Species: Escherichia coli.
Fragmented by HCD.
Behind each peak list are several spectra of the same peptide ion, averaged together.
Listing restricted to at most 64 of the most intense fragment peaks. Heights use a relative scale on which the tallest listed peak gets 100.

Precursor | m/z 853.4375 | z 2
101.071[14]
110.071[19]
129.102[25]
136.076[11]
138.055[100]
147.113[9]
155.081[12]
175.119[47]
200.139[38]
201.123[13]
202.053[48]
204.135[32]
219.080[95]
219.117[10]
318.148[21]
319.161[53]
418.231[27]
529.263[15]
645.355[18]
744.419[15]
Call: AM[Oxidation]VEDSTLVVVQVN[Deamidated]GK, almost certain, 99%
Modifications: oxidation on M2 and deamidation on N14
Elemental formula: C72H124N18O27S
Bonds covered: 8 of 15
Source protein: Leucine--tRNA ligase (leuS, P07813)
Location: 794-809
Peak labels:
101.071[14] immonium Q
110.071[19] ?
129.102[25] y1-H2O
136.076[11] ?
138.055[100] ?
147.113[9] y1
155.081[12] b2-CH4SO
175.119[47] ?
200.139[38] ?
201.123[13] ?
202.053[48] ?
204.135[32] y2
219.080[95] b2
219.117[10] ?
318.148[21] b3
319.161[53] y3
418.231[27] y4
529.263[15] y5-NH3
645.355[18] y6
744.419[15] y7